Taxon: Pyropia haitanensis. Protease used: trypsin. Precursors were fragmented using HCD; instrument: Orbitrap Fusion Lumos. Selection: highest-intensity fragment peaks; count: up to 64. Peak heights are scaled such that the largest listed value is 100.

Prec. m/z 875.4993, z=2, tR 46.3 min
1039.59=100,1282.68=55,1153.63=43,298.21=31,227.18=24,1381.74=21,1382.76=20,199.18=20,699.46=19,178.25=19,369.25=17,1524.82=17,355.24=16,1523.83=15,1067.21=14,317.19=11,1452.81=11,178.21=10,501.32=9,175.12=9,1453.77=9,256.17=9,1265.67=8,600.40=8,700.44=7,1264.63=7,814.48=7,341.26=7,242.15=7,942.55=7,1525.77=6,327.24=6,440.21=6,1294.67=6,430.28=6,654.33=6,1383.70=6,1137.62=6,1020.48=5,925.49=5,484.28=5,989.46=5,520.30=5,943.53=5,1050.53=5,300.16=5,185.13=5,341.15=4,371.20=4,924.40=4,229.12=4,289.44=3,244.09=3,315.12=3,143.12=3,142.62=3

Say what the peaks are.
175.12 = y1, 185.13 = int. IA, 199.18 = a2, 227.18 = b2, 242.15 = int. AAV, 244.09 = int. EN, 256.17 = int. IAA, 298.21 = b3, 300.16 = int. AVE, 317.19 = y3, 341.15 = int. ENP, 341.26 = a4, 355.24 = int. IAAV, 369.25 = b4, 430.28 = y4, 440.21 = int. VENP, 484.28 = y5-NH3, 501.32 = y5, 520.30 = y10^2, 699.46 = y7, 814.48 = y8, 942.55 = y9, 1039.59 = y10, 1153.63 = y11, 1265.67 = y12-NH3, 1282.68 = y12, 1381.74 = y13, 1452.81 = y14, 1523.83 = y15, 1524.82 = y15 isotope

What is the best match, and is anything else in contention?
* IIAAVENPQDVVAIAAR (99%)

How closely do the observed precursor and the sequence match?
A theoretical m/z of 875.4965 puts the error at +3.2 ppm.

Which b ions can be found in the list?
b2, b3 and b4.

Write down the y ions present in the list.
y1, y3, y4, y5, y7, y8, y9, y10, y11, y12, y13, y14 and y15.

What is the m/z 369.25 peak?
Ion: b4. m/z: 369.25. Corresponds to the first 4 residues (IIAA), charge 1+.